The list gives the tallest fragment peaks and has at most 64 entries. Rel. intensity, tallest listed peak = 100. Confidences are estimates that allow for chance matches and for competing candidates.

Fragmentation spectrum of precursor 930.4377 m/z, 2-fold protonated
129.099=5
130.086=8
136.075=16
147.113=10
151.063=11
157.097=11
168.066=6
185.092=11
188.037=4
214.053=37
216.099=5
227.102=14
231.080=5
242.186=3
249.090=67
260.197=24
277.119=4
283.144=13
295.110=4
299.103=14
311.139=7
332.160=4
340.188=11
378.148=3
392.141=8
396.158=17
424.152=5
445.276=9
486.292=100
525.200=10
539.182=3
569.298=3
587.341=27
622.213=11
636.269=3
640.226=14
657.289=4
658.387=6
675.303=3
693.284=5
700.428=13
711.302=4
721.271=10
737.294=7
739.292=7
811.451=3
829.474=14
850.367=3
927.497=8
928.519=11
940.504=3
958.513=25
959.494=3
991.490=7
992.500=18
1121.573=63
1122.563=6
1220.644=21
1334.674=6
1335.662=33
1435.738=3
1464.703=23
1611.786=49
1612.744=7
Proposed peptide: TM(+15.99)FEDVYEELTPEIK (almost certain)
Modified residues: oxidation on M2
Formula: C83H126N16O30S
Intensity explained: 73%
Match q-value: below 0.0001
Source protein: 2-oxoisovalerate dehydrogenase subunit alpha (SMACR_00684, A0A8S8ZZA9)
Precursor neutral mass: 1858.861 Da
Stretches of unproven order: T1-M2, P12-E13
Assignments:
129.099=5 [none]
130.086=8 [y1-NH3]
136.075=16 [imm(Y)]
147.113=10 [y1]
151.063=11 [none]
157.097=11 [none]
168.066=6 [none]
185.092=11 [b2-CH4SO]
188.037=4 [none]
214.053=37 [none]
216.099=5 [none]
227.102=14 [int(PE)]
231.080=5 [b2-H2O]
242.186=3 [y2-H2O]
249.090=67 [b2]
260.197=24 [y2]
277.119=4 [int(FE)]
283.144=13 [none]
295.110=4 [int(M(+15.99)F)]
299.103=14 [none]
311.139=7 [none]
332.160=4 [b3-CH4SO]
340.188=11 [int(PEI)]
378.148=3 [b3-H2O]
392.141=8 [none]
396.158=17 [b3]
424.152=5 [int(M(+15.99)FE)]
445.276=9 [none]
486.292=100 [y4]
525.200=10 [b4]
539.182=3 [int(M(+15.99)FED)]
569.298=3 [none]
587.341=27 [y5]
622.213=11 [b5-H2O]
636.269=3 [none]
640.226=14 [b5]
657.289=4 [none]
658.387=6 [none]
675.303=3 [b6-CH4SO]
693.284=5 [none]
700.428=13 [y6]
711.302=4 [a6]
721.271=10 [none]
737.294=7 [none]
739.292=7 [b6]
811.451=3 [y7-H2O]
829.474=14 [y7]
850.367=3 [none]
927.497=8 [none]
928.519=11 [none]
940.504=3 [y8-H2O]
958.513=25 [y8]
959.494=3 [none]
991.490=7 [none]
992.500=18 [none]
1121.573=63 [y9]
1122.563=6 [none]
1220.644=21 [y10]
1334.674=6 [none]
1335.662=33 [y11]
1435.738=3 [none]
1464.703=23 [y12]
1611.786=49 [y13]
1612.744=7 [none]

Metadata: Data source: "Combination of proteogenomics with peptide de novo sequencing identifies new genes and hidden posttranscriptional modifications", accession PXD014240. The sample analysed here came from Sordaria macrospora. Experimental condition: strain: R19027 (wild type); genotype: wild type; genome: PRJNA391581; material: mycelium; time: 7 days; medium: BMM liquid medium; method: trypsin digestion, pH 8. Protease for the digest: trypsin.